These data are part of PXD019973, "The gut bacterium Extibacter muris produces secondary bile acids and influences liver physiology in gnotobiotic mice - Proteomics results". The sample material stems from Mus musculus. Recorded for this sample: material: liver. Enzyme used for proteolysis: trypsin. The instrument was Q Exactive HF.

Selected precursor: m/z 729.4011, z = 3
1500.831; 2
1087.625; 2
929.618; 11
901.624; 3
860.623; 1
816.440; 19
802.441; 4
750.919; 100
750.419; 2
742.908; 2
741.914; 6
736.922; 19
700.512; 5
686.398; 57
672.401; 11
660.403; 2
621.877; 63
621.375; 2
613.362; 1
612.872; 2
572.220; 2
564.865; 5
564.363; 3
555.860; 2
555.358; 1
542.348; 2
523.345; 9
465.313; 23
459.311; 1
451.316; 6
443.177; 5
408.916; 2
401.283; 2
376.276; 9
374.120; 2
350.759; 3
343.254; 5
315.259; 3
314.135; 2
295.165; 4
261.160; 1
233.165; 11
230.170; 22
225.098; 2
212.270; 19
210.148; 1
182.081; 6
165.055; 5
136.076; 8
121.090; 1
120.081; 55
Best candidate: (tmt)-LK(tmt)TQPTDEEMLFIY
Match confidence: 0.99
Modifications: a TMT 6/10/11-plex tag on the N-terminus and a TMT 6/10/11-plex tag on K2
Molecular formula: C95[13C]8H162N18[15N]2O29S
Matched intensity: 80%
Bonds covered: 11 of 13
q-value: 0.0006
Source protein: Acyl-CoA-binding protein (Dbi, P31786)
Residues: 16-29
Peptide ends: one end was not made by the enzyme
Fragment assignments:
1500.831; 2 b9
1087.625; 2 none
929.618; 11 b4
901.624; 3 a4
860.623; 1 none
816.440; 19 b10++
802.441; 4 none
750.919; 100 b9++
750.419; 2 none
742.908; 2 none
741.914; 6 b9-H2O++
736.922; 19 none
700.512; 5 b2
686.398; 57 b8++
672.401; 11 none
660.403; 2 none
621.877; 63 b7++
621.375; 2 none
613.362; 1 b7-NH3++
612.872; 2 b7-H2O++
572.220; 2 int(PTDEE)
564.865; 5 none
564.363; 3 b6++
555.860; 2 b6-H2O++ M+1
555.358; 1 b6-H2O++
542.348; 2 none
523.345; 9 none
465.313; 23 b4++
459.311; 1 int(K(tmt)T)
451.316; 6 none
443.177; 5 int(PTDE)
408.916; 2 none
401.283; 2 b3++
376.276; 9 none
374.120; 2 int(DEE)
350.759; 3 b2++
343.254; 5 b1
315.259; 3 a1
314.135; 2 int(PTD)
295.165; 4 y2
261.160; 1 int(LF)
233.165; 11 int(LF-CO)
230.170; 22 whole tag
225.098; 2 none
212.270; 19 none
210.148; 1 none
182.081; 6 y1
165.055; 5 none
136.076; 8 immonium Y
121.090; 1 none
120.081; 55 immonium F